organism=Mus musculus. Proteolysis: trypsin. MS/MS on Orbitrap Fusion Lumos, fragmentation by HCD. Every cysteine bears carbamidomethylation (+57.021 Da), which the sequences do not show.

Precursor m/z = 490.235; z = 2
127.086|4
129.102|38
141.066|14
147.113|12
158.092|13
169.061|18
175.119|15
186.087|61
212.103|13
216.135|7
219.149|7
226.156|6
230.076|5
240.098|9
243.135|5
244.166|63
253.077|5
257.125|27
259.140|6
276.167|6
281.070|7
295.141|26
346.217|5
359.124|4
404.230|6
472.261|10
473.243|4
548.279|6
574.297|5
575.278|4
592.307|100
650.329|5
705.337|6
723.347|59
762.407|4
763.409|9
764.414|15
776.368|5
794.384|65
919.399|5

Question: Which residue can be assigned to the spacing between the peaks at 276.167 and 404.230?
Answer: Here the gap is 128.063, a match for glutamine (Q) with its residue mass of 128.059.

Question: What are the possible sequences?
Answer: ANAMTSQTR (confidence 0.99)

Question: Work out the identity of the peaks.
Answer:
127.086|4 unassigned
129.102|38 unassigned
141.066|14 unassigned
147.113|12 unassigned
158.092|13 a2
169.061|18 b2-NH3
175.119|15 y1
186.087|61 b2
212.103|13 unassigned
216.135|7 unassigned
219.149|7 unassigned
226.156|6 unassigned
230.076|5 unassigned
240.098|9 b3-NH3
243.135|5 unassigned
244.166|63 unassigned
253.077|5 unassigned
257.125|27 b3
259.140|6 y2-NH3
276.167|6 y2
281.070|7 unassigned
295.141|26 unassigned
346.217|5 unassigned
359.124|4 unassigned
404.230|6 y3
472.261|10 unassigned
473.243|4 y4-H2O
548.279|6 unassigned
574.297|5 y5-H2O
575.278|4 y5-NH3
592.307|100 y5
650.329|5 unassigned
705.337|6 y6-H2O
723.347|59 y6
762.407|4 unassigned
763.409|9 unassigned
764.414|15 unassigned
776.368|5 y7-H2O
794.384|65 y7
919.399|5 unassigned

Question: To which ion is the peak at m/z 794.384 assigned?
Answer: That's y7 at m/z 794.384, in other words the last 7 residues (AMTSQTR), charge 1+.